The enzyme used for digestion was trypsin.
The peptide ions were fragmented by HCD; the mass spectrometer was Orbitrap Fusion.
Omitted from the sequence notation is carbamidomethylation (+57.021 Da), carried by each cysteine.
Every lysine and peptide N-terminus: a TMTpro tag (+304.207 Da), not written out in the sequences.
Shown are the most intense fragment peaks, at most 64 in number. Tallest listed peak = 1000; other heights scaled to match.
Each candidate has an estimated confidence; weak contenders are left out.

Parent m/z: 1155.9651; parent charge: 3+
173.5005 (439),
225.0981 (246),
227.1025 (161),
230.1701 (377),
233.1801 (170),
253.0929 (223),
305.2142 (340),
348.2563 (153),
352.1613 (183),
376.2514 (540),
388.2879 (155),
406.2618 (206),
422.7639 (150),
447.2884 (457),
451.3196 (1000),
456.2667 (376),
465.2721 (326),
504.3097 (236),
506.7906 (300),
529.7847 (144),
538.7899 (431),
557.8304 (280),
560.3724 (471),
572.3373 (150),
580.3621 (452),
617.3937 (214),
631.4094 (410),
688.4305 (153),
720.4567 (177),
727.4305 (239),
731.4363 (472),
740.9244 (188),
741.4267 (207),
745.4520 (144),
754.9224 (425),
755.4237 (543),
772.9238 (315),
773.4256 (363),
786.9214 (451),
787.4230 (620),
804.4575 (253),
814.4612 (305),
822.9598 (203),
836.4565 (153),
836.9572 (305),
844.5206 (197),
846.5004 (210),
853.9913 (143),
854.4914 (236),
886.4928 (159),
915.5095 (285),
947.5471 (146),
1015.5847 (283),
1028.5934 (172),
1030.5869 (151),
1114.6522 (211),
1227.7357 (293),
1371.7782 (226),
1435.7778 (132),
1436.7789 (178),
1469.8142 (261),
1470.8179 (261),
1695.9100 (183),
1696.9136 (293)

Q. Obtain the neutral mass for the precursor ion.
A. Neutral mass: 3464.873 Da; formula: (m/z − 1.00728) × 3.

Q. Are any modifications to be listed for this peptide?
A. Yes, it bears oxidation on M9.

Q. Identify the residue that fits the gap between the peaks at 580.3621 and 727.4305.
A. Between the peaks lies a gap of 147.0684, matching phenylalanine (F), for which the residue mass is 147.0684.

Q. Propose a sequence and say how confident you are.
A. AALAGGTTM[Oxidation]IIDHVVPEPGSSLLTSFEK
Probability: 99%

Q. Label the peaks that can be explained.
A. 305.21 (cleaved tag) | 348.26 (a1) | 352.16 (internal-DHV) | 376.25 (b1) | 447.29 (b2) | 451.32 (y1) | 560.37 (b3) | 580.36 (y2) | 631.41 (b4) | 688.43 (b5) | 727.43 (y3) | 745.45 (b6) | 786.92 (b13²⁺) | 787.42 (b13²⁺+i) | 814.46 (y4) | 836.46 (b14²⁺) | 836.96 (b14²⁺+i) | 846.50 (b7) | 915.51 (y5) | 947.55 (b8) | 1028.59 (y6) | 1030.59 (b9-CH4SO) | 1371.78 (b12-CH4SO) | 1435.78 (b12) | 1436.78 (b12+i) | 1469.81 (y11) | 1470.82 (y11+i) | 1695.91 (y13) | 1696.91 (y13+i)

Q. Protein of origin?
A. Dihydropyrimidinase-related protein 1 (Crmp1, Q62950), residues 95 to 122.

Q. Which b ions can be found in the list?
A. b1, b2, b3, b4, b5, b6, b7, b8, b12, b13 and b14.

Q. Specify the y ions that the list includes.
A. y1, y2, y3, y4, y5, y6, y11 and y13.